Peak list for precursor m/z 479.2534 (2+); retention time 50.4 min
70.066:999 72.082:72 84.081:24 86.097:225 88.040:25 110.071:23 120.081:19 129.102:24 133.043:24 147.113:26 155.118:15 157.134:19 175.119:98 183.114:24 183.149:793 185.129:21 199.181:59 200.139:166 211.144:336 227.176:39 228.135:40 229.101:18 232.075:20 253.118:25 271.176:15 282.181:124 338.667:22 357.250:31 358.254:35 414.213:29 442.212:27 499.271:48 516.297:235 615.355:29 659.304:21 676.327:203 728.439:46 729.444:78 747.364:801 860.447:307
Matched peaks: 70.066 [Imm-P]; 86.097 [Imm-L/I]; 133.043 [Imm-C(cam)]; 157.134 [internal-IA-CO]; 175.119 [y1]; 183.149 [a2]; 185.129 [internal-IA]; 211.144 [b2]; 229.101 [internal-PM]; 232.075 [internal-AC[Carbamidomethyl]]; 271.176 [y2-NH3]; 282.181 [b3]; 338.667 [y5(2+)]; 442.212 [b4]; 499.271 [y4-NH3]; 516.297 [y4]; 659.304 [y5-NH3]; 676.327 [y5]; 747.364 [y6]; 860.447 [y7]
Suggested sequence: PIAC[Carbamidomethyl]PMLR (prob. 99%)
Theoretical neutral mass: 956.4936 Da; Intensity explained: 84%; Bonds covered: 5 of 7; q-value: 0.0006; Measured neutral mass: 956.492 Da; Stretches of unproven order: P5-L7

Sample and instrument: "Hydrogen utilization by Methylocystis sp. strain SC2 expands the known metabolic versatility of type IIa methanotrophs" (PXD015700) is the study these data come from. organism=Methylocystis hydrogenophila. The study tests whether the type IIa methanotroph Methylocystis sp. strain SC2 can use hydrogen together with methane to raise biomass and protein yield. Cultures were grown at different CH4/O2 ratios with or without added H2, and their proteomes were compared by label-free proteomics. Sample conditions: strain: SC2; material: cells. The protein sample was treated with trypsin for digestion. Instrument used: Q Exactive.